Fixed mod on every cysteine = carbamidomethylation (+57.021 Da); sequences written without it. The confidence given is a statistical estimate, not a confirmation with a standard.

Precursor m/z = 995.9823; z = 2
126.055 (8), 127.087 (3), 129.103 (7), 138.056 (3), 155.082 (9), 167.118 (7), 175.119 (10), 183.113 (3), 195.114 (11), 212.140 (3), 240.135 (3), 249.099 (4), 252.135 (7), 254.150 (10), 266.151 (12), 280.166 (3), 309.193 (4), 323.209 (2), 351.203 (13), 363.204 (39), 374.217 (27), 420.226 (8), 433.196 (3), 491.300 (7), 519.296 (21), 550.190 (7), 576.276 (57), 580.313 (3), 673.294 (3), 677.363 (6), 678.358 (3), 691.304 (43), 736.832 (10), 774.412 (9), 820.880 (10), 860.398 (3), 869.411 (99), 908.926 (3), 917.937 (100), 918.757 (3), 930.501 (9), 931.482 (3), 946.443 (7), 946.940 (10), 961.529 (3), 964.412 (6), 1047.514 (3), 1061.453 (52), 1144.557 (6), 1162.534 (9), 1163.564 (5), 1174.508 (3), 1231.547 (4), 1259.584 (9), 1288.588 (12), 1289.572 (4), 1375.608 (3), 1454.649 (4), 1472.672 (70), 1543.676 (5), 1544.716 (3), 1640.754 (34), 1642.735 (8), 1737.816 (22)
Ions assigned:
127.087 internal-GP-CO
129.103 a2
155.082 internal-GP
167.118 internal-PP-CO
175.119 y1
195.114 internal-PP
252.135 internal-GPP
254.150 b3
266.151 internal-PPA
323.209 a4
351.203 b4
363.204 internal-PPPA
374.217 y3
491.300 a6
519.296 b6
576.276 y5
673.294 y6-H2O
691.304 y6
736.832 y15(2+)
820.880 y17(2+)
860.398 y18-H2O(2+)
869.411 y18(2+)
908.926 y19-H2O(2+)
917.937 y19(2+)
930.501 b11
946.443 y20(2+)
946.940 y20(2+)+i
964.412 y9
1061.453 y10
1231.547 y12
1288.588 y13
1375.608 y14
1454.649 y15-H2O
1472.672 y15
1543.676 y16
1640.754 y17
1737.816 y18
Candidate sequences:
  VGPPPAPSGGLPGTDN(deam)SDQAR: 0.99
Formula: C83H131N25O32; Precursor error: +5.4 ppm; Matched intensity: 85%; Bonds covered: 15 of 20; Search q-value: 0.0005

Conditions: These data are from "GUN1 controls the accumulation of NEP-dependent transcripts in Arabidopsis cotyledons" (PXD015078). In terms of species, the sample is from Arabidopsis thaliana. Recorded for this sample: strain: Col-0; genotype: wild type; material: seedlings (cotyledons); treatment: none (no lincomycin); time: 6 days after sowing; extract: soluble protein fraction. Proteins were subjected to digestion with trypsin. Mass spectrometer used: Q Exactive.